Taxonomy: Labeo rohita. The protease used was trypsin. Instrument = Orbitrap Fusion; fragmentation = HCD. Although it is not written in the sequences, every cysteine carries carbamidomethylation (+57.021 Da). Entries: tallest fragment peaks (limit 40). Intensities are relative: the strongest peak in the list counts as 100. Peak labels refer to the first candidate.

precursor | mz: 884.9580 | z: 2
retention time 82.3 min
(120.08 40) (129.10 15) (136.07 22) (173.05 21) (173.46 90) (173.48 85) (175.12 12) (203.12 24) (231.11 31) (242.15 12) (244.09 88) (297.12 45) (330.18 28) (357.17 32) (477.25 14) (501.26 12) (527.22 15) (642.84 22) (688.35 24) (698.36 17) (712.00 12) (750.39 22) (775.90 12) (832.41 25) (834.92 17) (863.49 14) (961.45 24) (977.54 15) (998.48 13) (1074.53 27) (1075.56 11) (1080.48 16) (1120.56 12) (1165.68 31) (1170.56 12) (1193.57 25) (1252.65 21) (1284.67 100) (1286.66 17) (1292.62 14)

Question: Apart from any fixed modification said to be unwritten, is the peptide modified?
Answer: Yes, report carbamylation on the N-terminus.

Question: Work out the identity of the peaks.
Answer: 688.35 [y7], 832.41 [y9], 961.45 [y10], 1074.53 [y11], 1284.67 [y13], 642.84 [y13++], 173.05 [b1], 244.09 [b2], 357.17 [b3], 129.10 [y1-H2O], 698.36 [y14-NH3++]

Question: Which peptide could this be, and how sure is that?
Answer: (carb)-EALQPLLEGSPTGSQAK [90%]

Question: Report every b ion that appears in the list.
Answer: b1, b2 and b3.

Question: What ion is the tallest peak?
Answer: The peak at m/z 1284.67 is the ion y13, which here means the last 13 residues (PLLEGSPTGSQAK), charge 1+.

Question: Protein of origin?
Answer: 14 kDa apolipo (ROHU_030833, A0A498LXY1), residues 195 to 211; the same sequence is also encoded elsewhere (other genes: 1).

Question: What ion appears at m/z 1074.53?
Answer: What appears at m/z 1074.53 is y11, namely the last 11 residues (LEGSPTGSQAK), charge 1+.